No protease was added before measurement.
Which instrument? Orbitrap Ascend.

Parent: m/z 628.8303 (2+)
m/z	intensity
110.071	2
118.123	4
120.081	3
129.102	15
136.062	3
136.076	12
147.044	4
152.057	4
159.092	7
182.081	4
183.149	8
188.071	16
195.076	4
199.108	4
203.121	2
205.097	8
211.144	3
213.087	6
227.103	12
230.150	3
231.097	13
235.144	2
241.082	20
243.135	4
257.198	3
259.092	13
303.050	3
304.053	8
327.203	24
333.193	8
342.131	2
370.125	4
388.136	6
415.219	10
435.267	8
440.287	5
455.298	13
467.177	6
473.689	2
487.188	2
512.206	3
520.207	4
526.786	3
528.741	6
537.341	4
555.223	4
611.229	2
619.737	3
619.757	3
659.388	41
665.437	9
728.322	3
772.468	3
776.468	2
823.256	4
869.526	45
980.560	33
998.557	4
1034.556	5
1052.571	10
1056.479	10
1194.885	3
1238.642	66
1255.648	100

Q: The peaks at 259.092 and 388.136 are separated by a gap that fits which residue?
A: Gap 129.044: glutamate (E), residue mass 129.043.

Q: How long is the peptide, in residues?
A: The peptide has 10 residues.

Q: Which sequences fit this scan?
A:
1. EEEPLPTKKW: 99%

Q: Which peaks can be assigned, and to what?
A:
mz,ion
159.092,immonium W
205.097,y1+
231.097,a2+
241.082,b2-H2O+
259.092,b2+
327.203,int PTK
333.193,y2+
370.125,b3-H2O+
388.136,b3+
435.267,y7++
440.287,int LPTK
455.298,int PTKK
467.177,b4-H2O+
526.786,b9++
537.341,int PLPTK
659.388,y5+
665.437,int PLPTKK
772.468,y6+
869.526,y7+
980.560,y8-H2O+
998.557,y8+
1034.556,b9-H2O+
1052.571,b9+

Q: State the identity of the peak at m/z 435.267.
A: The peak at m/z 435.267 is the ion y7++, which here means the last 7 residues (PLPTKKW), charge 2+.